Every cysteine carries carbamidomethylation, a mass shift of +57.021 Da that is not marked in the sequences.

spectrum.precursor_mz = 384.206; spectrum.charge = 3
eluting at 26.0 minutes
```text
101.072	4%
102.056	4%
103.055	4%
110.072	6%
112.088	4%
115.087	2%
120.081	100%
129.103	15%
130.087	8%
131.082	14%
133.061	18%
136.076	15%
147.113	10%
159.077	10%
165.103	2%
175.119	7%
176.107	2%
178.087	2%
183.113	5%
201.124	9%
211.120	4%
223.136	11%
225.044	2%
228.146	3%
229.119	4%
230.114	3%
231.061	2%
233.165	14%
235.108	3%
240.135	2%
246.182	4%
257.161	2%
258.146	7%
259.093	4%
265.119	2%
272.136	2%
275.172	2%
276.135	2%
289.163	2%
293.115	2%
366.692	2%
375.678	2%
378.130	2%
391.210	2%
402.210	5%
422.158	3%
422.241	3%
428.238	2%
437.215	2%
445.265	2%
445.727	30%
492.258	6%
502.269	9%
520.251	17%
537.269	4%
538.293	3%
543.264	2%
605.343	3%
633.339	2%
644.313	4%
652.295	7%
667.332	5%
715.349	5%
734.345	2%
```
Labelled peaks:
175.119  y1 +R
289.163  y2 +N
445.265  y3 +R
223.136  y3++
366.692  y6++ +ATD
402.210  y7++ +A
445.727  y8++ +S
502.269  y9++ +L
272.136  y2-NH3
428.238  y3-NH3
543.264  y4-NH3
644.313  y5-NH3
715.349  y6-NH3
437.215  y8-NH3++
233.165  a2
131.082  int SA-CO
159.077  int SA
183.113  int LS-H2O
201.124  int LS
230.114  int SAA
112.088  immonium R-NH3
120.081  immonium F
Likeliest peptide: FLSAATDRNR [near certain]
Modifications: none | Precursor neutral mass: 1149.596 Da | Residues the ladder does not order: A5-D7

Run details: The sample derives from Equus caballus. Synovial fluid from horses with varying osteoarthritis severity was analysed by label-free proteomics, both native and after ProteoMiner depletion. The study aims to find protein markers that stratify osteoarthritis severity. Sample details: material: synovial fluid; extract: ProteoMiner depleted. The protein sample was treated with trypsin for digestion. Instrument of acquisition: Q Exactive.